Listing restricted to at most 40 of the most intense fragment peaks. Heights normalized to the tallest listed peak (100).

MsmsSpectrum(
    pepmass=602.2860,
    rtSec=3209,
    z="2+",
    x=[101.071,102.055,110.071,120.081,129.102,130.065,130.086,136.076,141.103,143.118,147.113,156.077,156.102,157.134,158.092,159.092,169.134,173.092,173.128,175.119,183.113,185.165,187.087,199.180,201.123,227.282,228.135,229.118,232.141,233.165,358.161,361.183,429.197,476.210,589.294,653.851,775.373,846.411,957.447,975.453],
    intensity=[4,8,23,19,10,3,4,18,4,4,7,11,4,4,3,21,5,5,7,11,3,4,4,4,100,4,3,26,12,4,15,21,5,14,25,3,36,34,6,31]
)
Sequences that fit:
1. DIEAWLDEGR - near certain, 99%
PTMs: none
Formula: C52H78N14O19
Error: +0.6 ppm
Share of listed intensity explained: 69%
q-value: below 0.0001
Neutral mass: 1202.557 Da
Order not shown by the fragments: D1-I2
Identified fragments: immonium E at 102.055; y1-NH3 at 158.092; immonium W at 159.092; y1 at 175.119; a2 at 201.123; b2 at 229.118; y2 at 232.141; b3 at 358.161; y3 at 361.183; b4 at 429.197; y4 at 476.210; y5 at 589.294; y6 at 775.373; y7 at 846.411; y8-H2O at 957.447; y8 at 975.453

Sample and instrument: Enzyme: trypsin. For these spectra the fragmentation method was HCD.